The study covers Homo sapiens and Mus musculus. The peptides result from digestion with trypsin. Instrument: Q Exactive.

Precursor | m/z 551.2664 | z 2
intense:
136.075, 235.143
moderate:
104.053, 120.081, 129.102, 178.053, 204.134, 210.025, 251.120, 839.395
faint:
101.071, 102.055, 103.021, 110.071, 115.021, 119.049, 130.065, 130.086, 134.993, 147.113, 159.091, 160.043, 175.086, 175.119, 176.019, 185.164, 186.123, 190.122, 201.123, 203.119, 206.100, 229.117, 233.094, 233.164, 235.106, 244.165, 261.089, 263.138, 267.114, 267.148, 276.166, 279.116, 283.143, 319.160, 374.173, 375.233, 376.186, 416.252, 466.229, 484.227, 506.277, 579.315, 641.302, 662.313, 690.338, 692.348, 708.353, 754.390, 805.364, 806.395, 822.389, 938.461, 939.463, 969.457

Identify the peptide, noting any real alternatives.
YVMELFDGK 99%

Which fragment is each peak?
* 136.08 = imm(Y)
* 235.14 = a_2
* 120.08 = imm(F)
* 839.40 = y_7
* 104.05 = imm(M)
* 129.10 = y_1-H2O
* 204.13 = y_2
* 263.14 = b_2
* 319.16 = y_3
* 579.32 = y_5
* 708.35 = y_6
* 261.09 = internal-ME
* 466.23 = y_4
* 374.17 = internal-MEL
* 102.06 = imm(E)
* 147.11 = y_1
* 690.34 = y_6-H2O
* 376.19 = internal-LFD
* 130.09 = y_1-NH3
* 186.12 = y_2-H2O
* 233.09 = internal-ME-CO
* 939.46 = y_8 13C
* 938.46 = y_8

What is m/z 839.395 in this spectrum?
The ion observed at m/z 839.395 is y_7. It represents the last 7 residues (MELFDGK), charge 1+.

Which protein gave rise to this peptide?
Myomesin-1 (MYOM1, P52179, Homo sapiens), residues 1529 to 1537; number of other genes with the same peptide: 1.

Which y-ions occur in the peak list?
y1, y2, y3, y4, y5, y6, y7 and y8.